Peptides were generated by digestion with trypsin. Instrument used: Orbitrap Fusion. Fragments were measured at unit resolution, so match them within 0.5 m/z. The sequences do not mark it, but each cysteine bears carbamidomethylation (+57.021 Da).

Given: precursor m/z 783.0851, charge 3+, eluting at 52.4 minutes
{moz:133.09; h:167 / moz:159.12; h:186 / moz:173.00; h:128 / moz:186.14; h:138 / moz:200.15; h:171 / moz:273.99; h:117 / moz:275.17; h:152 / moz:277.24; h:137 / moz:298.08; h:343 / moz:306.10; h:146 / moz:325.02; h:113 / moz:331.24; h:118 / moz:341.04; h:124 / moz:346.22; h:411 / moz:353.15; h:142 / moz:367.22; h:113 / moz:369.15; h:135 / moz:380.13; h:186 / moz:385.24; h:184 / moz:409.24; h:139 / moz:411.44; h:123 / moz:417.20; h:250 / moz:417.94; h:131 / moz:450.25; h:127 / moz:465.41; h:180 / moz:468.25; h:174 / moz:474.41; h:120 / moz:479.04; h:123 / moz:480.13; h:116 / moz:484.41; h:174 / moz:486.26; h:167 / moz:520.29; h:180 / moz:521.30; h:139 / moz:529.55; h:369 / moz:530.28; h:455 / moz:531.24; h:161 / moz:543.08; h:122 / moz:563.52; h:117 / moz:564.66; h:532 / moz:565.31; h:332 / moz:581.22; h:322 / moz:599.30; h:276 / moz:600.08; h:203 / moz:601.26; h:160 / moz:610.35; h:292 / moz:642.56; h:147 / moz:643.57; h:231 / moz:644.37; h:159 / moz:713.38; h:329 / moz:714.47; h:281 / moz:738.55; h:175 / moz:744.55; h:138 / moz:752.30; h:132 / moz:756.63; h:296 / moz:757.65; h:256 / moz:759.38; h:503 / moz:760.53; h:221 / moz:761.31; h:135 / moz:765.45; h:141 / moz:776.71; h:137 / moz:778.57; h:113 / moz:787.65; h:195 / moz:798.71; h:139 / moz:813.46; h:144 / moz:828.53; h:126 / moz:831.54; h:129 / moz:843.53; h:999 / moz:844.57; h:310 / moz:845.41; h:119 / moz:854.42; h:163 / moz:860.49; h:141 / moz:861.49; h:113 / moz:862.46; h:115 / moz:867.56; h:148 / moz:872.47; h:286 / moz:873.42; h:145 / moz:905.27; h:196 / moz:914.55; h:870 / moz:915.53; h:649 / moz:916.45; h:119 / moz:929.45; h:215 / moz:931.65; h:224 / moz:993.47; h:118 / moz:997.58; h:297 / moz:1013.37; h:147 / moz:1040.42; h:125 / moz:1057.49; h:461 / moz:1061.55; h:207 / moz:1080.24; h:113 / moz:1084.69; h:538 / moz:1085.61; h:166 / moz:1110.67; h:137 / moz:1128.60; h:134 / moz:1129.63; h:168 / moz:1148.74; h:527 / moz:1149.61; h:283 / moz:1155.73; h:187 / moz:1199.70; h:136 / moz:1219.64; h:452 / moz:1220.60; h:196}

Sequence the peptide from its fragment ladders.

At charge 3+, a precursor m/z of 783.0851 gives a neutral mass of 2346.233 Da.

y-ion ladder, read starting at the C-terminus, from H2O plus a proton (19.018):
y ion 275.17: +256.15 = a mass that would fit K/Q + K/Q
y ion 346.22: +71.05 = A
y ion 417.20: +70.98 = A
y ion 530.28: +113.08 = L/I
y ion 756.63: +226.35 = a gap that fits E + P, or L/I + L/I (order open)
y ion 843.53: +86.90 = S
y ion 914.55: +71.02 = A
y ion 1061.55: +147.00 = a mass that would fit F, or M(+15.99)
y ion 1148.74: +87.19 = S
y ion 1219.64: +70.90 = A
The last y ion falls 1127.60 short of MH+, which corresponds to residues not identified by this step

From the N-terminus, the b series, with one proton (1.007) as its origin:
b ion 298.08: +297.07 = a gap that fits C(+57.02) + H (order open)
b ion 385.24: +87.16 = S
b ion 486.26: +101.02 = T
b ion 599.30: +113.04 = L/I
b ion 759.38: +160.08 = C(+57.02)
b ion 872.47: +113.09 = L/I
b ion 929.45: +56.98 = G
b ion 1057.49: +128.04 = K/Q
b ion 1128.60: +71.11 = A

These singly charged ions give only part of the sequence: <gap 297.07>STLCLG(K/Q)AAS<gap 147.00>AS<gap 226.35>LAA<gap 256.15>. L = Leu or Ile.

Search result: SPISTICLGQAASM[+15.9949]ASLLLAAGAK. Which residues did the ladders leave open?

297.07 Da is SPI, whose residues add up to 297.169.
147.00 Da is M[+15.9949], whose residues add up to 147.035.
226.35 Da is LL, whose residues add up to 226.168.
256.15 Da is GAK, whose residues add up to 256.154.
Whole peptide: calculated 2346.229 Da, measured 2346.233.

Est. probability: 0.98
Assigned peaks: y3 at 275.17, y4 at 346.22, y5 at 417.20, y6 at 530.28, y8 at 756.63, y9 at 843.53, y10 at 914.55, y11 at 1061.55, y12 at 1148.74, y13 at 1219.64, y13²⁺ at 610.35, y19²⁺ at 931.65, b3 at 298.08, b4 at 385.24, b5 at 486.26, b6 at 599.30, b7 at 759.38, b8 at 872.47, b9 at 929.45, b10 at 1057.49, b11 at 1128.60, y2-H2O at 200.15, b4-H2O at 367.22, b5-H2O at 468.25, b8-H2O at 854.42, y16²⁺ or y8-H2O at 738.55, y6 iso1 at 531.24, b7 iso1 at 760.53, y9 iso1 at 844.57, b8 iso1 at 873.42, y10 iso1 at 915.53, y12 iso1 at 1149.61, y13 iso1 at 1220.60